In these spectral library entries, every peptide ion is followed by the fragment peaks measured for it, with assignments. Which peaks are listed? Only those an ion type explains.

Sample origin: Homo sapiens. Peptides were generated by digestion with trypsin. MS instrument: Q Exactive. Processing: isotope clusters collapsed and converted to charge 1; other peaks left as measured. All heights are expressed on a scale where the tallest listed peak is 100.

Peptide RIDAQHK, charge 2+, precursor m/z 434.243
147.112: 7 "y1+"
266.159: 5 "y2-H2O+"
284.170: 7 "y2+"
368.190: 1 "b3-NH3+"
385.217: 14 "b3+"
456.254: 7 "b4+"
483.265: 3 "y4+"
556.317: 9 "a5+"
567.286: 4 "b5-NH3+"
584.312: 48 "b5+"
693.375: 13 "a6+"
704.342: 2 "b6-NH3+"
711.369: 1 "y6+"
721.370: 27 "b6+"
867.476: 100 "p+"
Reliability: 99%

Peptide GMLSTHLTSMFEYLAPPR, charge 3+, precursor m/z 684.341
161.073: 3 "a2+"
175.118: 13 "y1+"
185.115: 3 "y3++"
189.068: 2 "b2+"
249.122: 2 "int(FE-CO)"
249.158: 5 "int(YL-CO)"
255.145: 3 "y2-NH3+"
272.171: 4 "y2+"
277.118: 10 "int(FE)"
277.154: 3 "int(YL)"
352.197: 14 "y3-NH3+"
369.224: 72 "y3+"
440.261: 100 "y4+"
553.346: 50 "y5+"
594.783: 3 "b11-H2O++"
627.293: 3 "b6+"
716.409: 44 "y6+"
740.377: 9 "b7+"
841.420: 5 "b8+"
845.451: 20 "y7+"
910.443: 3 "b9-H2O+"
928.448: 8 "b9+"
1041.486: 19 "b10-H2O+"
1059.501: 24 "b10+"
1206.561: 12 "b11+"
1335.594: 50 "b12+"
1498.678: 4 "b13+"
Reliability: 99%

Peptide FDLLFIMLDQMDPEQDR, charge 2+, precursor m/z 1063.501
175.118: 7 "y1+"
261.159: 6 "int(LF)"
263.101: 6 "b2+"
374.240: 5 "int(LLF)"
376.184: 29 "b3+"
489.270: 16 "b4+"
636.337: 21 "b5+"
644.297: 100 "y5+"
749.428: 5 "b6+"
759.322: 12 "y6+"
890.366: 5 "y7+"
1018.425: 22 "y8+"
1133.451: 31 "y9+"
1246.537: 22 "y10+"
1377.567: 61 "y11+"
1490.644: 33 "y12+"
1637.730: 26 "y13+"
Reliability: 99%